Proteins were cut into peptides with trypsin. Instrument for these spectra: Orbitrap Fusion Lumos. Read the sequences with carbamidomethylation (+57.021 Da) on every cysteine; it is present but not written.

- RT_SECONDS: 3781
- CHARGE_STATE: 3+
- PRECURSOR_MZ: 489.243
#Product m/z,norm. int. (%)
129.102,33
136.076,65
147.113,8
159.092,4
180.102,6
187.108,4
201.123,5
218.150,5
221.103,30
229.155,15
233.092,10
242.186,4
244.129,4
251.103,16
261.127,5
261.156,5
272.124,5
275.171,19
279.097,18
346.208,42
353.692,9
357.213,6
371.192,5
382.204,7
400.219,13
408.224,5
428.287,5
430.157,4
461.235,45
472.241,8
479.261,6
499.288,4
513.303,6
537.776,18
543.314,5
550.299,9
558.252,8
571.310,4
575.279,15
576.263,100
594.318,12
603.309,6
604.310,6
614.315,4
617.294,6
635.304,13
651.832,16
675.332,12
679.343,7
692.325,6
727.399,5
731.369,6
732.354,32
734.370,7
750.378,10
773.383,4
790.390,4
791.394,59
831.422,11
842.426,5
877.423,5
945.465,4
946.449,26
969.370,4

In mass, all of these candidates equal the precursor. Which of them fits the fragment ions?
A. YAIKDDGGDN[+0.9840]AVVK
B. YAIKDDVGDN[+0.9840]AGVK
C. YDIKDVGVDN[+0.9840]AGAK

The answer is C. Matched b and y fragment ions: 2 for A, 2 for B and 17 for C.

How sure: 99%
Peaks accounted for: y6 576.26 | immonium Y 136.08 | b7 791.39 | y5 461.24 | y4 346.21 | y1-H2O 129.10 | y8 732.35 | y10 946.45 | y3 275.17 | y11^2 537.78 | b2 279.10 | a2 251.10 | y13^2 651.83 | b5 635.30 | internal KDVG 400.22 | y7 675.33 | y12^2 594.32 | y9 831.42 | internal DIKD 472.24 | y1 147.11 | y6-H2O 558.25 | b6 734.37 | b5-H2O 617.29 | internal DIK 357.21 | y2-NH3 201.12 | internal DVG 272.12 | internal DVGV 371.19 | y2 218.15 | b7-H2O 773.38 | internal IK 242.19 | internal KD 244.13